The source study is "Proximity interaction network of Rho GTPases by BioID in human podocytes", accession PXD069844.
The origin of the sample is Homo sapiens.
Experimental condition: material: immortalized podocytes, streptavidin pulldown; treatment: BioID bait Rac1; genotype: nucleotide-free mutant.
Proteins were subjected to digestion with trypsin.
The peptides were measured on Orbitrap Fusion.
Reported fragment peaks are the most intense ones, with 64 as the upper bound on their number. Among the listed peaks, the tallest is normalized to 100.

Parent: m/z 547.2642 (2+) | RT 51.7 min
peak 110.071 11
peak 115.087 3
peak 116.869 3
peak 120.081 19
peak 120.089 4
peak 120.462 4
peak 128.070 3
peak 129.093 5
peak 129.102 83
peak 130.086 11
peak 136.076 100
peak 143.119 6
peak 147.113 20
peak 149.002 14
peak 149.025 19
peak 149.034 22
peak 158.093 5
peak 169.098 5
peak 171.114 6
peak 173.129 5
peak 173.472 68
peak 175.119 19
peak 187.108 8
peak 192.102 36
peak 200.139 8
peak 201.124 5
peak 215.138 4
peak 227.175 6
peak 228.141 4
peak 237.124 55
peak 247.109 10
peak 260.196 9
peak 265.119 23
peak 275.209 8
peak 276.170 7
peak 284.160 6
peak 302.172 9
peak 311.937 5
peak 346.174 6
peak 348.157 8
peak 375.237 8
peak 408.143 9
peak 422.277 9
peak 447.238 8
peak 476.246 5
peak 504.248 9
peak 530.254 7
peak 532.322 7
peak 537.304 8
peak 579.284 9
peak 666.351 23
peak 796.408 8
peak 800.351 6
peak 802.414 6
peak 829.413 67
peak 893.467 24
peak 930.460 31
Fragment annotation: 147.11 [y1 +K] | 275.21 [y2 +K] | 422.28 [y3 +F] | 537.30 [y4 +D] | 666.35 [y5 +E] | 829.41 [y6 +Y] | 930.46 [y7 +T] | 265.12 [b2 +YT] | 129.10 [y1-H2O] | 130.09 [y1-NH3] | 247.11 [b2-H2O] | 237.12 [a2] | 276.17 [internal FK] | 408.14 [internal YED] | 120.08 [immonium F] | 136.08 [immonium Y]
Best match: YTYEDFKK
Reliability: almost certain
Modified residues: none; Molecular formula: C52H72N10O16; Share of listed intensity explained: 54%; Backbone bonds with an ion: 7 of 7; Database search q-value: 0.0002; Species: Homo sapiens; Observed mass: 1092.514 Da